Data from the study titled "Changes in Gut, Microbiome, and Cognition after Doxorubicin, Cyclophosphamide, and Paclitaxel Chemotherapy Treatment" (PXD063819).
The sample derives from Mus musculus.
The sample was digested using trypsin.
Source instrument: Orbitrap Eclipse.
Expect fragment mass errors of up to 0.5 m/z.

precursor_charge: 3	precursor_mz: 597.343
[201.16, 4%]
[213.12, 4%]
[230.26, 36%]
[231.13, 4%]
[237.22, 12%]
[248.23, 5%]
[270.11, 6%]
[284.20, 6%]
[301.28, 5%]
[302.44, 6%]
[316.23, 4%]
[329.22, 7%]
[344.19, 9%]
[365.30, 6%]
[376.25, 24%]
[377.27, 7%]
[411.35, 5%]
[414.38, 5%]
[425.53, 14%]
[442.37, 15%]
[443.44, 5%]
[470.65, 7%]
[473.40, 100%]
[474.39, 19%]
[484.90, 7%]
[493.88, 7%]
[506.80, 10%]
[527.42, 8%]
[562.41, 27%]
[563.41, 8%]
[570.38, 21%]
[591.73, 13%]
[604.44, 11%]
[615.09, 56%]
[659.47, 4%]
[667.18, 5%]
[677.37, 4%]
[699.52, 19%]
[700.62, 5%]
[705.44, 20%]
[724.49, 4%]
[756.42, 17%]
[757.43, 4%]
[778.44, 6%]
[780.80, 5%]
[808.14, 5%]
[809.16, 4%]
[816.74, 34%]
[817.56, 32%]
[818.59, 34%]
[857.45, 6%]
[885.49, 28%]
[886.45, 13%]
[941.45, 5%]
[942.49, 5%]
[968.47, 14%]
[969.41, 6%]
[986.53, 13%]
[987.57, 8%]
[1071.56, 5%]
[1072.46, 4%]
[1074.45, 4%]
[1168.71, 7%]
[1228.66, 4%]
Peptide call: (tmt)-VLQEGETVTMPK(tmt) (99%)
Formula: C73[13C]8H138N16[15N]2O24S; Calculated monoisotopic mass: 1789.0061 Da; Share of listed intensity explained: 51%; Bond coverage: 11 of 11; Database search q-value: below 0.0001; Species: Mus musculus; Measured neutral mass: 1789.007 Da; Order taken from the database: none
Annotated peaks:
473.40 → y_2
885.49 → b_6
376.25 → y_1
570.38 → b_3
705.44 → y_4
474.39 → y_2 13C
699.52 → b_4
756.42 → b_5
442.37 → b_2
968.47 → b_7-H2O
986.53 → b_7
591.73 → precursor-H2O+++
886.45 → b_6 13C
237.22 → y_2++
604.44 → y_3
987.57 → b_7 13C
329.22 → b_1
1168.71 → b_9-H2O
493.88 → b_7++
484.90 → b_7-H2O++
377.27 → y_1 13C
969.41 → b_7-H2O 13C
700.62 → b_4 13C
301.28 → a_1
414.38 → a_2
659.47 → b_10++
757.43 → b_5 13C